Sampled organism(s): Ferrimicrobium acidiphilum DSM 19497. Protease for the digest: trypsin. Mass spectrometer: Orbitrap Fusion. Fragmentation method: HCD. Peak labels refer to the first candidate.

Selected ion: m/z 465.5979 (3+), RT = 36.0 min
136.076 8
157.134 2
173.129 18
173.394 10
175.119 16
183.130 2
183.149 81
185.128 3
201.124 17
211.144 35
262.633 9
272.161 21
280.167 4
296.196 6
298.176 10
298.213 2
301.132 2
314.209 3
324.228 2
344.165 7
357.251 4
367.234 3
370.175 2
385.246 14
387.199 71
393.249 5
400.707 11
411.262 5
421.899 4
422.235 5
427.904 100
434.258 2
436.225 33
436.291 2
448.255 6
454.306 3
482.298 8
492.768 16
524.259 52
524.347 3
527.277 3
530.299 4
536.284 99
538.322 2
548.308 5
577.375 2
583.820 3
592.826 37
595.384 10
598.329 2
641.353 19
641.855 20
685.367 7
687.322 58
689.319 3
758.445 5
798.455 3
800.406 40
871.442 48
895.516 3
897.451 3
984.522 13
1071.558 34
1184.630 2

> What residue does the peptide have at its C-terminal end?
That is arginine (R).

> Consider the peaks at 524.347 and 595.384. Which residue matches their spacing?
Observed difference: 71.037. Matching residue: alanine (A). Residue mass: 71.037.

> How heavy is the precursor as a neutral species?
Mass (neutral) 1393.772 Da, computed as (m/z − 1.00728) × 3.

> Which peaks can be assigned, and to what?
136.076 [imm Y]; 157.134 [int. LA-CO]; 173.129 [int. IS-CO]; 175.119 [y(1)]; 183.149 [a(2)]; 185.128 [int. LA]; 201.124 [int. IS]; 211.144 [b(2)]; 262.633 [y(4)(2+)]; 272.161 [int. SLA]; 280.167 [int. PIS-H2O]; 296.196 [int. ISL-H2O]; 298.176 [int. PIS]; 298.213 [int. LAL]; 301.132 [int. YH]; 314.209 [int. ISL]; 324.228 [b(3)]; 344.165 [y(5)(2+)]; 370.175 [y(3)-NH3]; 385.246 [int. ISLA]; 387.199 [y(3)]; 393.249 [b(4)-H2O]; 400.707 [y(6)(2+)]; 411.262 [b(4)]; 427.904 [y(11)(3+)]; 436.225 [y(7)(2+)]; 482.298 [int. PISLA]; 492.768 [y(8)(2+)]; 524.259 [y(4)]; 524.347 [b(5)]; 527.277 [y(9)-H2O(2+)]; 536.284 [y(9)(2+)]; 577.375 [b(6)-H2O]; 583.820 [y(10)-H2O(2+)]; 592.826 [y(10)(2+)]; 595.384 [b(6)]; 641.353 [y(11)(2+)]; 641.855 [y(11)(2+) M+1]; 687.322 [y(5)]; 800.406 [y(6)]; 871.442 [y(7)]; 984.522 [y(8)]; 1071.558 [y(9)]

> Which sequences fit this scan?
LPISLALYHPDR, probability 99%